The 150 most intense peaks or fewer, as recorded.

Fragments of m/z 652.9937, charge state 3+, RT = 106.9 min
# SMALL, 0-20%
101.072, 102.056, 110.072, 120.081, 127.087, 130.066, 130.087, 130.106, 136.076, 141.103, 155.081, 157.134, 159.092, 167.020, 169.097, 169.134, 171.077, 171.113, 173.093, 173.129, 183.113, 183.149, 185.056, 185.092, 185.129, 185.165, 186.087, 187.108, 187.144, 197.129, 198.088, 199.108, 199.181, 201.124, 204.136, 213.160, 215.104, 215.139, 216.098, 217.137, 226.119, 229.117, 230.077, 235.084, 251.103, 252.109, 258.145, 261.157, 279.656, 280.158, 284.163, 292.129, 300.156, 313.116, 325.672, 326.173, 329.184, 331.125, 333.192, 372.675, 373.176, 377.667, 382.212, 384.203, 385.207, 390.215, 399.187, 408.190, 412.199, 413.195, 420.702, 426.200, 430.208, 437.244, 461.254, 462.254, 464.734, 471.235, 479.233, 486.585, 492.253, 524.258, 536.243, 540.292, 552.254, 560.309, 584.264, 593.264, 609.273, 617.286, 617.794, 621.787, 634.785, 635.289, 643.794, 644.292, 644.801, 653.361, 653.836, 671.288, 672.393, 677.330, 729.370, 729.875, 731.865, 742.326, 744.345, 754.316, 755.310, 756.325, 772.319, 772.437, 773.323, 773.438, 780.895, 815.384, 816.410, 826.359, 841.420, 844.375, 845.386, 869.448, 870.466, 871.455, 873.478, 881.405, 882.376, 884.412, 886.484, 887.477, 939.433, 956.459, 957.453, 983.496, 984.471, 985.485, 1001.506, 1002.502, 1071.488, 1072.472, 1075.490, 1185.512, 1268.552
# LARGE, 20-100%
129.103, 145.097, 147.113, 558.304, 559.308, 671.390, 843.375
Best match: TAQNHGYALDNTLPAGWK
Confidence in the match: 0.99
Lower-ranked matches: none in contention
PTMs: none
Mass error: +5.3 ppm
From protein: Carbamoyl-phosphate synthase [ammonia], mitochondrial (CPS1, P31327)
Protein positions: 333-350
Precursor neutral mass: 1955.959 Da
Residues the ladder does not order: T1-A2, Q3-H5, Y7-A8
Ions assigned: y5 (558.30) | b8 (843.38) | y1-18 (129.10) | y5 iso1 (559.31) | y1 (147.11) | a2 (145.10) | y6 (671.39) | y1-17 (130.09) | y3 (390.22) | int(PAG) (226.12) | imm. Y (136.08) | imm. H (110.07) | b8 iso1 (844.38) | y5(2+) (279.66) | imm. Q (101.07) | b2 (173.09) | int(PAGW) (412.20) | b9 (956.46) | b10 (1071.49) | int(PA) (169.10) | y8 (886.48) | int(LD-28) (201.12) | y4 (461.25) | imm. W (159.09) | y9 (1001.51) | y2 (333.19) | b12-18(2+) (634.79) | int(AL-28) (157.13) | int(AL) (185.13) | y6 iso1 (672.39) | int(TL) (215.14) | y7 (772.44) | int(DNT-18) (313.12) | b12(2+) (643.79) | int(TL-18) (197.13) | b5 (552.25) | y9-17 (984.47) | int(NT) (216.10) | int(TL-28) (187.14) | b6 (609.27) | int(DNT) (331.13) | b8-17 (826.36) | int(DN) (230.08) | int(PA-28) (141.10) | b10(2+) (536.24) | b12-18(2+) iso1 (635.29) | int(NT-18) (198.09) | y5(2+) iso1 (280.16) | a5 (524.26) | b12(2+) iso1 (644.29) | b8 iso2 (845.39) | y7 iso1 (773.44) | y5 iso2 (560.31) | int(NH) (252.11) | b7-17 (755.31) | y4 iso1 (462.25) | int(NTL) (329.18) | int(LD) (229.12) | y1-18 iso1 (130.11) | a8 (815.38) | b2-18 (155.08) | y9 iso1 (1002.50) | b7-18(2+) (377.67) | b11-18(2+) (584.26) | y9-18 (983.50) | b11(2+) (593.26) | b9-17 (939.43) | int(ALD) (300.16) | int(GYA) (292.13) | y8-17 (869.45) | y9-18(2+) (492.25)

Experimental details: This sample is of Homo sapiens origin. Recorded for this sample: method: Q Exactive, LC-MS/MS. The data were collected using HCD fragmentation.